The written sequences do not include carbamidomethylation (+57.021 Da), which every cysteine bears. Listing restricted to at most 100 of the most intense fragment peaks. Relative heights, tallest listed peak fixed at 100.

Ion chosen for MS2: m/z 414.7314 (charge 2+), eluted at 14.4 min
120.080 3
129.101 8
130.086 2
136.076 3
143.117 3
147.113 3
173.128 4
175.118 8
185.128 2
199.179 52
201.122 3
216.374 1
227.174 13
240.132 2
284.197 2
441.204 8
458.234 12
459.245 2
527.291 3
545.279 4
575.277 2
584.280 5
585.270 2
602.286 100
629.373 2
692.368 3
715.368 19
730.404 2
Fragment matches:
  602.286 y6
  199.179 a2
  715.368 y7
  227.174 b2
  458.234 y4
  175.118 y1
  441.204 y4-NH3
  584.280 y6-H2O
  284.197 b3
Proposed peptide: IIGSPGER [0.95]
Formula: C35H61N11O12 | Calculated monoisotopic mass: 827.4501 Da | From protein: ATP-dependent RNA helicase glh-4 (glh-4, O76743) | Protein's organism: Caenorhabditis elegans | Precursor neutral mass: 827.448 Da

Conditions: The sample was obtained from Caenorhabditis elegans. Experimental condition: material: embryos; treatment: heat stress (26 °C); extract: GFP-Trap immunoprecipitation. Enzyme used for proteolysis: trypsin. MS instrument: Orbitrap Exploris 480 | fragmentation: HCD.